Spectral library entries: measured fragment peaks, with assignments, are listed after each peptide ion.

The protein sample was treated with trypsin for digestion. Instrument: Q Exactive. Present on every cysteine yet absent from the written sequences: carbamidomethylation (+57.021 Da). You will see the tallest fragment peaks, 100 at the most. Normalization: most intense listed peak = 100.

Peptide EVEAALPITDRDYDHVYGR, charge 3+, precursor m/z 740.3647
156.102 | 1
159.092 | 1
167.056 | 3
172.766 | 1
175.119 | 2 = y1
183.114 | 13
183.149 | 1
186.125 | 1
200.689 | 1
201.087 | 7 = int(EA)
201.124 | 34 = a2
211.109 | 9 = b2-H2O
229.118 | 12 = b2
230.081 | 2
238.995 | 1
239.095 | 3
241.133 | 1
251.102 | 1
258.159 | 5
260.881 | 1
272.125 | 3 = int(EAA)
272.172 | 3
281.051 | 2
286.155 | 2
299.061 | 21
300.153 | 2
308.090 | 31
319.140 | 13
337.996 | 7
340.151 | 17 = b3-H2O
342.155 | 2
355.071 | 2
358.160 | 6 = b3
359.028 | 9
376.161 | 7
380.016 | 2
395.204 | 2 = y3
403.012 | 10
411.143 | 2
411.188 | 23 = b4-H2O
415.036 | 8
429.088 | 5
429.199 | 5 = b4
479.181 | 1
482.228 | 15 = b5-H2O
500.235 | 8 = b5
523.232 | 8
532.269 | 10
536.259 | 6
542.956 | 28
543.249 | 2
560.265 | 11
560.967 | 31
569.968 | 3
578.274 | 2
590.780 | 8 = y9^2+
591.765 | 2
597.338 | 2
620.953 | 2
623.061 | 7
631.333 | 24 = y5
653.377 | 2
659.895 | 2
669.200 | 3
671.838 | 2
676.977 | 2
723.319 | 3
734.705 | 5
755.359 | 2 = y12^2+
772.376 | 2
794.874 | 5 = b14^2+
795.378 | 6 = y13-NH3^2+
803.886 | 100 = y13^2+
814.838 | 2
860.427 | 29 = y14^2+
895.947 | 33 = y15^2+
909.415 | 5 = y7
910.433 | 5
922.951 | 2 = y16-NH3^2+
931.464 | 27 = y16^2+
937.890 | 2
969.883 | 5
976.443 | 7
986.981 | 2 = y17-H2O^2+
987.470 | 7 = y17-NH3^2+
995.987 | 43 = y17^2+
1045.540 | 2
1231.610 | 3
1360.637 | 6
1361.657 | 2
Conf.: confident, 99%